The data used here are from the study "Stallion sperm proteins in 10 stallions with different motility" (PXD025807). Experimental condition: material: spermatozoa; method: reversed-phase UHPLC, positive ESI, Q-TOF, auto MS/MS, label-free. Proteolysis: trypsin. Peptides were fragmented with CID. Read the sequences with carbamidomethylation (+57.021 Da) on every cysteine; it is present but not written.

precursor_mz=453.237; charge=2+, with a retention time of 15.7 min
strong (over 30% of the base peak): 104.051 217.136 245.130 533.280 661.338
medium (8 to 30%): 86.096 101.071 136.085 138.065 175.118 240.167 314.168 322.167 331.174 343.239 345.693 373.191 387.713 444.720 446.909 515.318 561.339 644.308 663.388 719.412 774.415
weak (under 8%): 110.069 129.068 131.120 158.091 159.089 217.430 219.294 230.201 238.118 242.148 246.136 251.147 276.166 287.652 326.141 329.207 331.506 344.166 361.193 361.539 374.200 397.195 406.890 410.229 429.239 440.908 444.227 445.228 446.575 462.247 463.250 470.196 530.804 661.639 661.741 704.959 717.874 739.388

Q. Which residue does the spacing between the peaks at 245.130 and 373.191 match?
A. The observed gap, 128.061, agrees with the residue mass of glutamine (Q), 128.059.

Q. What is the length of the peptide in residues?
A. The peptide is 7 residues long.

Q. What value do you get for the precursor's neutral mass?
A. Evaluating 2 × (m/z − 1.00728) gives 904.459 Da.

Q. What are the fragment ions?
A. 175.118 is y_1 +R | 361.193 is y_2 +W | 462.247 is y_3 +T | 533.280 is y_4 +A | 661.338 is y_5 +Q | 331.174 is y_5++ | 774.415 is y_6 +L | 387.713 is y_6++ | 245.130 is b_2 +ML | 373.191 is b_3 +Q | 444.227 is b_4 +A | 158.091 is y_1-NH3 | 344.166 is y_2-NH3 | 644.308 is y_5-NH3 | 322.167 is y_5-H2O++ | 217.136 is a_2 | 444.720 is prec-NH3++ | 242.148 is LQ internal | 86.096 is immonium L/I | 101.071 is immonium Q | 104.051 is immonium M

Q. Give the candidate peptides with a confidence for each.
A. {"MLQATWR": "99%"}